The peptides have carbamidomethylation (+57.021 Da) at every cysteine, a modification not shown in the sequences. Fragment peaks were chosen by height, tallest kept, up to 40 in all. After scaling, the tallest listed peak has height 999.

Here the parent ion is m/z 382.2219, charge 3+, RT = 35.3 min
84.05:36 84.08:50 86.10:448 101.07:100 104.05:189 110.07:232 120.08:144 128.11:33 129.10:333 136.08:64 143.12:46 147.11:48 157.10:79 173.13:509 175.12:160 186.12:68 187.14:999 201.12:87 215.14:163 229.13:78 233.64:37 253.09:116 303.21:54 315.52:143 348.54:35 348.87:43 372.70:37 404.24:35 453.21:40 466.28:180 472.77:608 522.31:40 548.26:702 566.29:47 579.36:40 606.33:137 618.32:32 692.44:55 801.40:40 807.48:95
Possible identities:
- TVHDLIYKR	very strong, 99%
PTMs: none; Elemental formula: C52H85N15O14; Monoisotopic mass: 1143.6400 Da; Precursor error: +3.3 ppm; Observed mass: 1143.644 Da; Residues whose order the peaks leave open: none
Fragment annotation:
84.05 36 none
84.08 50 immonium K-NH3
86.10 448 immonium L/I
101.07 100 none
104.05 189 none
110.07 232 immonium H
120.08 144 none
128.11 33 none
129.10 333 none
136.08 64 immonium Y
143.12 46 none
147.11 48 none
157.10 79 none
173.13 509 a2
175.12 160 y1
186.12 68 none
187.14 999 none
201.12 87 b2
215.14 163 none
229.13 78 none
233.64 37 y3++
253.09 116 HD internal
303.21 54 y2
315.52 143 y7+++
348.54 35 y8+++
348.87 43 y8+++ isotope
372.70 37 none
404.24 35 y6++
453.21 40 b4
466.28 180 y3
472.77 608 y7++
522.31 40 y8++
548.26 702 none
566.29 47 b5
579.36 40 y4
606.33 137 none
618.32 32 none
692.44 55 y5
801.40 40 none
807.48 95 y6

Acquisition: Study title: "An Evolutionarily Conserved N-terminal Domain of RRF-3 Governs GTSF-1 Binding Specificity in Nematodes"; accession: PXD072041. Species listed for the study: Caenorhabditis briggsae and Pristionchus pacificus. The sample: material: whole animals (gravid adults); genotype: wild type; treatment: IgG control (rabbit IgG); time: adult; extract: immunoprecipitation. Digestion: trypsin. How were the spectra acquired? On Q Exactive Plus, using HCD.